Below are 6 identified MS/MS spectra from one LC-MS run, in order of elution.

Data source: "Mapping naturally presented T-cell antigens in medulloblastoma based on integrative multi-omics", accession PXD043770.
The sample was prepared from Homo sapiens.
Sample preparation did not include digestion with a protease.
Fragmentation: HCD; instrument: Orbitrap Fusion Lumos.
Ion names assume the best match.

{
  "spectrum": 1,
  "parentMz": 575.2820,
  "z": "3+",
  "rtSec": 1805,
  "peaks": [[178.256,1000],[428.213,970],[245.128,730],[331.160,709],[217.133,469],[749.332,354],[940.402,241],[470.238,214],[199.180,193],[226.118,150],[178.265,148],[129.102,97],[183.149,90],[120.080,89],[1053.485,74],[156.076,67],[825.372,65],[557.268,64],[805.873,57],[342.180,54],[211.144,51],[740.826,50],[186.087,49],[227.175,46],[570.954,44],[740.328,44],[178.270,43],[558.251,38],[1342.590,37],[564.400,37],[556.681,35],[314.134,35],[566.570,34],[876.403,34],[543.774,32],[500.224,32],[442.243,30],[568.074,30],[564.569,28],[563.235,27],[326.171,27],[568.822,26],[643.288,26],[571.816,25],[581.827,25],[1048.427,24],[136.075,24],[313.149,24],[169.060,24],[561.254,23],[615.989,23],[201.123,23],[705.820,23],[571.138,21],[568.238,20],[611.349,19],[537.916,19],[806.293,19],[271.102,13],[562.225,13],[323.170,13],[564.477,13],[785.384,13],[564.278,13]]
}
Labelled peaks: y1+ +H = 156.076; y2+ +D = 271.102; y4+ +QY = 562.225; y6+ +ED = 806.293; y8+ +NK = 1048.427; y11++ +SFK = 705.820; y12++ +S = 749.332; y13++ +I = 805.873; b2+ +II = 227.175; y12-H2O++ = 740.328; a2+ = 199.180; imm. F = 120.080; imm. Y = 136.075; y12-H2O++ isotope = 740.826
Assignment: IISSFKNKEDQYDH
Estimated confidence: strong
Alternatives: none

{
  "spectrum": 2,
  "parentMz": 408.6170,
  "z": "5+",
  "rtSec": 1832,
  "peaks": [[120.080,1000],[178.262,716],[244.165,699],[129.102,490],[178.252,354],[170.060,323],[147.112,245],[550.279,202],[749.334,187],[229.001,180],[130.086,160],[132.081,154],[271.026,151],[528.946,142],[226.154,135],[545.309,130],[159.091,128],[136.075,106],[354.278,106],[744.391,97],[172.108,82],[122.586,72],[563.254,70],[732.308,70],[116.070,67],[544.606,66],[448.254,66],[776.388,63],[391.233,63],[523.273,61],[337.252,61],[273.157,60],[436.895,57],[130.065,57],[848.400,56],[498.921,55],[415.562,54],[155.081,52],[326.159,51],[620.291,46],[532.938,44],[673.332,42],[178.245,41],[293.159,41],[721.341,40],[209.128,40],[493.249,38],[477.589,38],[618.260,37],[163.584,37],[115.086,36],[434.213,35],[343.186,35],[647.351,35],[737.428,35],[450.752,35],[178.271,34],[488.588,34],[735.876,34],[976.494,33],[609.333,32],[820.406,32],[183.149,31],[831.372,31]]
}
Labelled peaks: y1+ +K = 147.112; y2+ +P = 244.165; y2++ = 122.586; y3+ +F = 391.233; y4+ +G = 448.254; y5+ +P = 545.309; y5++ = 273.157; b2+ +WR = 343.186; b4+ +YN = 620.291; b5+ +E = 749.334; b6+ +V = 848.400; b7+ +K = 976.494; b11+++ = 498.921; b13+++ +PG = 550.279; y1-H2O+ = 129.102; y1-NH3+ = 130.086; y2-H2O+ = 226.154; y9-H2O++ = 523.273; b2-NH3+ = 326.159; b2-NH3++ = 163.584; b5-NH3+ = 732.308; b6-NH3+ = 831.372; a5+ = 721.341; a6+ = 820.406; internal PG = 155.081; internal RYN = 434.213; internal RYNE = 563.254; imm. F = 120.080; imm. Y = 136.075; imm. W = 159.091
Assignment: WRYNEVKKKM[+15.9949]DPGFPK
Estimated confidence: very strong
Alternatives: none

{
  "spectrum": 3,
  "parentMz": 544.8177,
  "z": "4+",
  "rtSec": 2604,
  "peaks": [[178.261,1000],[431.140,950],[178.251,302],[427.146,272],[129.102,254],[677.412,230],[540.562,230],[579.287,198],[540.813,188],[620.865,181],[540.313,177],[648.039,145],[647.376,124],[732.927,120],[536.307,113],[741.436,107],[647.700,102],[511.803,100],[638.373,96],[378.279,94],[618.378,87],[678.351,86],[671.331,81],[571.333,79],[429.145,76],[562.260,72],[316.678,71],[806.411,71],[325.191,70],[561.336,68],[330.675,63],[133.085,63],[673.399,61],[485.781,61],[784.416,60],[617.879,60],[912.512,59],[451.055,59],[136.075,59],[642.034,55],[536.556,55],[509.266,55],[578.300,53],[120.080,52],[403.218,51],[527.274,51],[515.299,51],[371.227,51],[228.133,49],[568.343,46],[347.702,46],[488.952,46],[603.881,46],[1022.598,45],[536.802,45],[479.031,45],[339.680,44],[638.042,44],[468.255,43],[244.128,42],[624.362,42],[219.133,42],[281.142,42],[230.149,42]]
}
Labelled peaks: y2+ +VT = 219.133; y6+ = 671.331; y7+ +I = 784.416; y8+ +K = 912.512; y10++ +TK = 571.333; y11++ +V = 620.865; y12++ +I = 677.412; y13++ +Q = 741.436; b5+ = 468.255; y9-H2O+ = 1022.598; y9-H2O++ = 511.803; y13-NH3++ = 732.927; b6-H2O+ = 578.300; b6-NH3+ = 579.287; b7-NH3+ = 678.351; b7-NH3++ = 339.680; b8-NH3+ = 806.411; b8-H2O++ = 403.218; b12-NH3++ = 624.362; prec-H2O++++ = 540.313; prec-NH3++++ = 540.562; prec-NH3++++ isotope = 540.813
Assignment: QPKGGQVQIVTKKIDLSHVT
Estimated confidence: strong
Alternatives: none

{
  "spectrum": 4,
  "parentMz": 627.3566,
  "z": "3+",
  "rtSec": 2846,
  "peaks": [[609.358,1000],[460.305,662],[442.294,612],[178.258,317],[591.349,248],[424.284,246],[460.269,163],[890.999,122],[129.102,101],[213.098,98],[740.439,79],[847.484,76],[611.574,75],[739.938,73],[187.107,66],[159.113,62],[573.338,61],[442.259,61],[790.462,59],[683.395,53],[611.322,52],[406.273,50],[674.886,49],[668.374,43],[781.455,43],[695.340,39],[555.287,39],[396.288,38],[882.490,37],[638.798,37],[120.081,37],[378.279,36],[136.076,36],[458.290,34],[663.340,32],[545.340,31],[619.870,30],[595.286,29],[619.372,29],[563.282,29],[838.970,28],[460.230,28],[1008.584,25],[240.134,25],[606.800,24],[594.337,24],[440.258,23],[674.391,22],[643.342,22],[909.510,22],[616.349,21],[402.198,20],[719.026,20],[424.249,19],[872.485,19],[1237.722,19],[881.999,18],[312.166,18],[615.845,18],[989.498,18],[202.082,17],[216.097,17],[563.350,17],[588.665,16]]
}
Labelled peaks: y2+ +HG = 213.098; y3+ +V = 312.166; y4+ +K = 440.258; y5+ +D = 555.287; y6+ +L = 668.374; y7+ +L = 781.455; y8+ +Q = 909.510; y9+ +V = 1008.584; y11+ +TK = 1237.722; y11++ = 619.372; y12++ +Q = 683.395; y13++ +L = 739.938; y14++ +T = 790.462; y15++ +N = 847.484; y16++ +S = 890.999; y16+++ = 594.337; b2+ +VS = 187.107; b4+ +NT = 402.198; b6+ +LQ = 643.342; b8+ +TK = 872.485; y12-H2O++ = 674.391; y12-NH3++ = 674.886; y15-NH3++ = 838.970; y16-H2O++ = 881.999; y16-NH3++ = 882.490; a2+ = 159.113; y11++ isotope = 619.870; y13++ isotope = 740.439
Assignment: VSNTLQTKVQLLDKVHG
Estimated confidence: very strong
Alternatives: none

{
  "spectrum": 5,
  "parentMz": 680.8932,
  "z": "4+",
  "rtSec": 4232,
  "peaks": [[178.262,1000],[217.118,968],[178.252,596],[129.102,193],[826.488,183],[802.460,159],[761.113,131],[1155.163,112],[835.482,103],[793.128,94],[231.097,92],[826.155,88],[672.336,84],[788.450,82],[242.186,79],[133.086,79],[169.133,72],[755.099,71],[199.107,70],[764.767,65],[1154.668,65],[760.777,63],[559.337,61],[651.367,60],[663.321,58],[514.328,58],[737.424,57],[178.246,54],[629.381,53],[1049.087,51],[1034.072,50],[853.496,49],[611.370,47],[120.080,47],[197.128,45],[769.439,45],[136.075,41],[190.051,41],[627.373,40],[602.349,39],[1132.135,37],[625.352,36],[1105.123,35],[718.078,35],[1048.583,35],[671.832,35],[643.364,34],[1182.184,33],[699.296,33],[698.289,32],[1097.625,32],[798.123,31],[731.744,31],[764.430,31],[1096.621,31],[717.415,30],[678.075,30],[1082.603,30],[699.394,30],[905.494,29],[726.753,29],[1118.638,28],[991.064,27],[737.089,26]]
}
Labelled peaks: y2+ +PT = 217.118; b2+ +LK = 242.186; b6+ = 627.373; b15++ = 853.496; b17++ +KF = 991.064; b18++ +D = 1048.583; b18+++ = 699.394; b19++ +L = 1105.123; b19+++ = 737.089; b20++ +V = 1154.668; b21+++ +P = 802.460; b22+++ +V = 835.482; y2-H2O+ = 199.107; y15-NH3++ = 905.494; b8-NH3+ = 764.430; b11-NH3+ = 1118.638; b11-H2O++ = 559.337; b19-NH3++ = 1096.621; imm. F = 120.080; b19+++ isotope = 737.424; b18++ isotope = 1049.087; b20++ isotope = 1155.163
Assignment: LKAGKEPGLQIWRVEKFDLVPVPT
Estimated confidence: strong
Alternatives: none

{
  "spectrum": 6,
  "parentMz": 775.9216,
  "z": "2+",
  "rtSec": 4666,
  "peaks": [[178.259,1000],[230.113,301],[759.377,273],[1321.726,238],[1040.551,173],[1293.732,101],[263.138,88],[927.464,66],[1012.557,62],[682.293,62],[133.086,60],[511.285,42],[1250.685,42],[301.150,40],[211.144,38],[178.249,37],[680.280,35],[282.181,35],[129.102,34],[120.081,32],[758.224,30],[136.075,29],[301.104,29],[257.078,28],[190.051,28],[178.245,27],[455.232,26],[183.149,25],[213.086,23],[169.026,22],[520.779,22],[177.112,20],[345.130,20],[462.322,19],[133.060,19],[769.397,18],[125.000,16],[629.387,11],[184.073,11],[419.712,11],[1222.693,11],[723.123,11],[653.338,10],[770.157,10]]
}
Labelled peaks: y1+ +N = 133.060; y2+ +P = 230.113; y3+ +A = 301.150; y5+ +PL = 511.285; b7+ = 769.397; b9+ +SA = 927.464; b10+ +L = 1040.551; b10++ = 520.779; b12+ +PL = 1250.685; b13+ +A = 1321.726; y2-NH3+ = 213.086; b8-H2O++ = 419.712; b9-H2O++ = 455.232; a10+ = 1012.557; a12+ = 1222.693; a13+ = 1293.732; internal ALP = 282.181; imm. F = 120.081
Assignment: [-17.0265]-QFSRAPVSALPLAPN
Estimated confidence: strong
Alternatives: none